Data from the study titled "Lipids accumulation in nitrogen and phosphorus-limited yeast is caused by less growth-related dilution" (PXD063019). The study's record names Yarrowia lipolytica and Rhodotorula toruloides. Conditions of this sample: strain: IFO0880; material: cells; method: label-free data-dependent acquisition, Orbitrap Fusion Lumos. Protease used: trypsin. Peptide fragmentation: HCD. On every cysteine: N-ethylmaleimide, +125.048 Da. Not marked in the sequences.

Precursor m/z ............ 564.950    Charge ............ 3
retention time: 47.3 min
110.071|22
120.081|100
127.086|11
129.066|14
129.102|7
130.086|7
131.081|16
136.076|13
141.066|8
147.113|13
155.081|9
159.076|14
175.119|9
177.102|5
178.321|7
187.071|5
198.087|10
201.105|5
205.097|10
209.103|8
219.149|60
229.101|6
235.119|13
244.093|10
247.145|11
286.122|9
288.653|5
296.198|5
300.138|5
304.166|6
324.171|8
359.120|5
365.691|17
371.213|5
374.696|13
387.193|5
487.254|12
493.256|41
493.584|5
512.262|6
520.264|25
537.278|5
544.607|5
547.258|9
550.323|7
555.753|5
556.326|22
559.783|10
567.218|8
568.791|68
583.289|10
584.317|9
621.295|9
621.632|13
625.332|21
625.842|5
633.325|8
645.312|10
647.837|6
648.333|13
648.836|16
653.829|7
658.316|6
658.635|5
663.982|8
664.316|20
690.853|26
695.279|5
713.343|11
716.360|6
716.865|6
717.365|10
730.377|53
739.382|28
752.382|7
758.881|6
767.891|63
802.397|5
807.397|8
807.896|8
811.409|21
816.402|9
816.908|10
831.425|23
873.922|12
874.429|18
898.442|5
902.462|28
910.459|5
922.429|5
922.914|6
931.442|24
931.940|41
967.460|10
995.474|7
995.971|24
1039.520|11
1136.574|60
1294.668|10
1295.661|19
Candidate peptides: {"ASGPMLPHATPSELER": 0.99}
Chemical formula: C72H117N21O24S; Backbone bonds with an ion: 13 of 15; Order not shown by the fragments: S12-L14
Explained peaks:
175.12,y1
304.17,y2
633.33,y5
730.38,y6
365.69,y6^2
831.43,y7
902.46,y8
1039.52,y9
520.26,y9^2
1136.57,y10
568.79,y10^2
625.33,y11^2
690.85,y12^2
739.38,y13^2
493.26,y13^3
767.89,y14^2
512.26,y14^3
811.41,y15^2
159.08,b2
713.34,y6-NH3
559.78,y10-H2O^2
758.88,y14-H2O^2
802.40,y15-H2O^2
141.07,b2-H2O
198.09,b3-H2O
387.19,b8-H2O^2
131.08,a2
286.12,int(GPM)
110.07,imm(H)